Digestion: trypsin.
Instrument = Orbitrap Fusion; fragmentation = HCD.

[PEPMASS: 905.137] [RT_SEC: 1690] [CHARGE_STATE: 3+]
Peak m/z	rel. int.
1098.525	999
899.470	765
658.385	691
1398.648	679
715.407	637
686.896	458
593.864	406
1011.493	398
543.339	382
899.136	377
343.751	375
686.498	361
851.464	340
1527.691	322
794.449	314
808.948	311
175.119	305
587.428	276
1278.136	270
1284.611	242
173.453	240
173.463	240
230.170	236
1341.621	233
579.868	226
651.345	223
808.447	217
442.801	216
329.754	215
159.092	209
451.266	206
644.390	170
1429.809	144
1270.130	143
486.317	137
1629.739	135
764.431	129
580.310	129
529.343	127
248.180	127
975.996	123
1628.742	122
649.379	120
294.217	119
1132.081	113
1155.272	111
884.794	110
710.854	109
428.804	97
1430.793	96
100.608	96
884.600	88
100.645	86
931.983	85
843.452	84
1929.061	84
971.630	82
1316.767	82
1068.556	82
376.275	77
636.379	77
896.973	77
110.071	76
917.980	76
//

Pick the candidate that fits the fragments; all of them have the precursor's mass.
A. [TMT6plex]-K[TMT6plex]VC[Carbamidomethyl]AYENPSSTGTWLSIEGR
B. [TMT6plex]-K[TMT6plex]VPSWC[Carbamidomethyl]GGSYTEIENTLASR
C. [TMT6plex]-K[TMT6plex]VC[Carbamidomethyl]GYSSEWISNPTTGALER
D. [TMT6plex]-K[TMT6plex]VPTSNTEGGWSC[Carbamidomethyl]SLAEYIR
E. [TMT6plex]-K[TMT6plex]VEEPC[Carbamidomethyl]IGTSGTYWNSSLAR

D. Matched ions (b and y): 6 for A, 6 for B, 6 for C, 30 for D and 7 for E.

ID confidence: confident, 99%
Fragment matches: W immonium = 159.092, y1 = 175.119, intact tag = 230.170, b1 2+ = 294.217, b2 2+ = 343.751, b4 2+ = 442.801, y3 = 451.266, b5 2+ = 486.317, b6 2+ = 543.339, y4 = 580.310, b1 = 587.428, b7 2+ = 593.864, b8-H2O 2+ = 649.379, y5 = 651.345, b8 2+ = 658.385, b2 = 686.498, b9 2+ = 686.896, b10 2+ = 715.407, y6 = 764.431, b11 2+ = 808.447, b11 2+ isotope = 808.948, b12-NH3 2+ = 843.452, y7 = 851.464, b4 = 884.600, precursor-H2O 3+ = 899.136, precursor-NH3 3+ = 899.470, b13 2+ = 931.983, b5 = 971.630, y8 = 1011.493, y9 = 1098.525, b17 2+ = 1132.081, y10 = 1284.611, y11 = 1341.621, y12 = 1398.648, b10 = 1429.809, y13 = 1527.691, y14 = 1628.742, y14 isotope = 1629.739